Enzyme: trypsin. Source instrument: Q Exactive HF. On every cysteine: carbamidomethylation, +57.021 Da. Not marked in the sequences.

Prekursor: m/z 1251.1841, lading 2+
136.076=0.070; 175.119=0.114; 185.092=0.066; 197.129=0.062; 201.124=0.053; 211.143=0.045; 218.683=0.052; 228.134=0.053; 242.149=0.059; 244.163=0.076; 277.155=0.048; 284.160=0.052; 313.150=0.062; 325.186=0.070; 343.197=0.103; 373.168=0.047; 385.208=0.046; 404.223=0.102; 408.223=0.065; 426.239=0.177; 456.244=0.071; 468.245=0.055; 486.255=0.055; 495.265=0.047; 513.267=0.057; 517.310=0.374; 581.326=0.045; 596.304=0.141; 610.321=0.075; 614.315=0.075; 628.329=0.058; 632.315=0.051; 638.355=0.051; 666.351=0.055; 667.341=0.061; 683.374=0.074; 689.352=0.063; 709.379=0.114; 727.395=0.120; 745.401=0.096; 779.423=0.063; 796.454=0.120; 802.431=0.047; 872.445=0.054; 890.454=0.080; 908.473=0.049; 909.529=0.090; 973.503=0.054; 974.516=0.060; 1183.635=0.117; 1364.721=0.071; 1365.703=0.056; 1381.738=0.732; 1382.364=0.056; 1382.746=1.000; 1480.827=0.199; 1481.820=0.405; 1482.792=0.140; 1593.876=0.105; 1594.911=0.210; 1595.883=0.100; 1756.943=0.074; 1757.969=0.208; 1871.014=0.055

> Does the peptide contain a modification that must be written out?
None.

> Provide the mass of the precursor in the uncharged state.
2500.354 Da, the result of (m/z minus 1.00728) times 2.

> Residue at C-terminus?
R, arginine.

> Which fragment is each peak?
136.076,immonium Y
175.119,y_1
197.129,internal VP
201.124,internal VT
211.143,internal PI
228.134,internal NL
242.149,b_3
277.155,internal LY
325.186,b_4-H2O
343.197,b_4
404.223,y_3
426.239,b_5-H2O
513.267,b_6-H2O
517.310,y_4
614.315,b_7-H2O
632.315,b_7
689.352,y_6
727.395,b_8-H2O
745.401,b_8
802.431,y_7
890.454,b_9-H2O
908.473,b_9
973.503,y_9
1183.635,y_11
1364.721,y_13-NH3
1381.738,y_13
1382.746,y_13 isotope
1480.827,y_14
1593.876,y_15
1756.943,y_16

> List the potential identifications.
AAVTTSTLYIVPTPIGNLGDITQR (0.99)

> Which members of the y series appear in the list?
y1, y3, y4, y6, y7, y9, y11, y13, y14, y15 and y16.

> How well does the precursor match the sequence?
Against the calculated m/z of 1251.1841, the error is 0.0 ppm.

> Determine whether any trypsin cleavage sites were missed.
None present.

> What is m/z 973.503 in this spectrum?
m/z 973.503 corresponds to y_9, i.e. the last 9 residues (GNLGDITQR), charge 1+.